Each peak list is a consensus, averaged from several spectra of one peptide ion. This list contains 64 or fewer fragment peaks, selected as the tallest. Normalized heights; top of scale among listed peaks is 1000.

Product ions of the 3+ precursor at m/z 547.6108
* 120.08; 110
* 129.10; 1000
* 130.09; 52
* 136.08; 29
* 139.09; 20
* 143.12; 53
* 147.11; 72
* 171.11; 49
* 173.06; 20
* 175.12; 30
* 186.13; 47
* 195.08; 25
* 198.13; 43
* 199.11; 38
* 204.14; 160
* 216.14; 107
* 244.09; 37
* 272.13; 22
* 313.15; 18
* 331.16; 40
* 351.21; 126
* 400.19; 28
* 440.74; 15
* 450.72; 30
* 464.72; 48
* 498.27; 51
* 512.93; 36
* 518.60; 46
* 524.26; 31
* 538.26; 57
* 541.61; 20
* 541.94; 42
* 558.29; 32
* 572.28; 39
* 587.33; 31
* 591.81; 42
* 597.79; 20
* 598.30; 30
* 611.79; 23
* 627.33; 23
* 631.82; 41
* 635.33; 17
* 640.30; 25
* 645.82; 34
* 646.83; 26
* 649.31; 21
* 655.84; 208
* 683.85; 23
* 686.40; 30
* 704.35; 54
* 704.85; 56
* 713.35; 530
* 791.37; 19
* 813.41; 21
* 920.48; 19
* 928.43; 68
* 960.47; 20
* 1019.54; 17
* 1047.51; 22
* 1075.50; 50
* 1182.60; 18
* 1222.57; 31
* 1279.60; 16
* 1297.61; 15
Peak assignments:
120.08	immonium F
129.10	y1-H2O
130.09	y1-NH3
136.08	immonium Y
147.11	y1
173.06	internal DG
186.13	y2-H2O
198.13	b2-H2O
199.11	b2-NH3
204.14	y2
216.14	b2
244.09	internal DGA
313.15	b3-H2O
331.16	b3
351.21	y3
498.27	y4
518.60	y13+++
541.61	p-H2O+++
541.94	p-NH3+++
572.28	b10++
591.81	y9++
627.33	y10++
635.33	y5
645.82	b11++
646.83	y11-H2O++
655.84	y11++
704.85	y12-NH3++
713.35	y12++
920.48	y7
1019.54	y8
Proposed peptide: SKDGAYVREHFFGK
Match probability: 99%
PTMs: none | Molecular formula: C75H109N21O21 | Share of listed intensity explained: 74% | Bond coverage: 12 of 13 | Source protein: Pyruvate dehydrogenase E1 component (aceE, P0AFG8) | Residues: 328-341 | Species: Escherichia coli | Order not shown by the fragments: R8-E9

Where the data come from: Sample species: Escherichia coli. Ion dissociation was performed by HCD.